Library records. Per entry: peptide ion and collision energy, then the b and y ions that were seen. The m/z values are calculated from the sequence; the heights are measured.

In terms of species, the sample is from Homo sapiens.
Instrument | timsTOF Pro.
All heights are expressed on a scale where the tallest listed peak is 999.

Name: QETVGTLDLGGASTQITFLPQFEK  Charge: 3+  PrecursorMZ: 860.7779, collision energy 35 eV
423.224 : 896 "y(3)";
561.813 : 999 "y(9)++";
616.294 : 639 "b(6)";
648.335 : 710 "y(5)";
761.419 : 814 "y(6)";
844.405 : 823 "b(8)";
908.488 : 402 "y(7)";
957.489 : 721 "b(9)";
1009.535 : 330 "y(8)";
1014.510 : 823 "b(10)";
1122.619 : 927 "y(9)";
1142.569 : 576 "b(12)";
1458.707 : 196 "b(15)"

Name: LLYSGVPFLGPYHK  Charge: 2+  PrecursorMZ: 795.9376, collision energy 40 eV
284.172 : 350 "y(2)";
390.239 : 328 "b(3)";
447.235 : 328 "y(3)";
477.271 : 277 "b(4)";
534.292 : 428 "b(5)";
544.288 : 265 "y(4)";
601.309 : 634 "y(5)";
633.361 : 369 "b(6)";
714.393 : 162 "y(6)";
861.462 : 81 "y(7)";
877.482 : 317 "b(8)";
958.515 : 999 "y(8)";
990.566 : 166 "b(9)";
1057.583 : 177 "y(9)";
1114.604 : 372 "y(10)";
1201.636 : 251 "y(11)";
1364.700 : 240 "y(12)"

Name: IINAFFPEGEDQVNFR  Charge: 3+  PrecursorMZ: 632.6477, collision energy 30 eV
341.218 : 920 "b(3)";
436.230 : 64 "y(3)";
535.299 : 699 "y(4)";
559.324 : 678 "b(5)";
595.775 : 999 "y(10)++";
663.357 : 542 "y(5)";
706.392 : 335 "b(6)";
778.362 : 335 "y(13)++";
778.384 : 428 "y(6)";
907.427 : 614 "y(7)";
964.448 : 150 "y(8)";
1093.491 : 720 "y(9)";
1190.544 : 400 "y(10)";
1337.612 : 642 "y(11)"

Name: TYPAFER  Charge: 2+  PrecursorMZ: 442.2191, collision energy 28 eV
265.118 : 101 "b(2)";
451.230 : 81 "y(3)";
522.267 : 863 "y(4)";
619.320 : 999 "y(5)";
782.383 : 90 "y(6)"

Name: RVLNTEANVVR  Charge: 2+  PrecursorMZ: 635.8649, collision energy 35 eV
483.304 : 757 "b(4)";
558.336 : 799 "y(5)";
687.378 : 704 "y(6)";
713.394 : 768 "b(6)";
784.431 : 883 "b(7)";
788.426 : 967 "y(7)";
997.543 : 999 "b(9)";
1015.553 : 599 "y(9)";
1096.611 : 673 "b(10)";
1114.621 : 673 "y(10)"

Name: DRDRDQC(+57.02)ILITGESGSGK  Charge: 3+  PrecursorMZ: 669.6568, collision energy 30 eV
272.135 : 566 "b(2)";
291.166 : 561 "y(3)";
348.188 : 465 "y(4)";
418.211 : 497 "y(9)++";
435.220 : 342 "y(5)";
564.262 : 390 "y(6)";
586.777 : 577 "b(9)++";
722.332 : 385 "y(8)";
786.875 : 999 "b(13)++";
810.904 : 726 "y(15)++";
835.416 : 438 "y(9)";
858.902 : 102 "b(15)++";
948.500 : 411 "y(10)";
1061.584 : 240 "y(11)"

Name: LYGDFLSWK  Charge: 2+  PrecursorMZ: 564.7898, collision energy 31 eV
277.155 : 999 "b(2)";
333.192 : 655 "y(2)";
420.224 : 688 "y(3)";
533.308 : 806 "y(4)";
596.271 : 915 "b(5)";
680.377 : 798 "y(5)";
852.425 : 831 "y(7)";
1015.488 : 529 "y(8)"

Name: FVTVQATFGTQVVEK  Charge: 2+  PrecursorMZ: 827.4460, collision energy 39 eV
247.144 : 354 "b(2)";
276.155 : 354 "y(2)";
348.192 : 354 "b(3)";
375.224 : 767 "y(3)";
474.292 : 468 "y(4)";
575.319 : 932 "b(5)";
602.351 : 367 "y(5)";
646.356 : 219 "b(6)";
703.398 : 375 "y(6)";
747.404 : 232 "b(7)";
760.420 : 333 "y(7)";
894.472 : 341 "b(8)";
907.488 : 202 "y(8)";
951.493 : 97 "b(9)";
1008.536 : 999 "y(9)";
1079.573 : 514 "y(10)";
1207.632 : 485 "y(11)";
1279.668 : 173 "b(12)";
1306.700 : 371 "y(12)";
1407.748 : 249 "y(13)";
1507.779 : 379 "b(14)"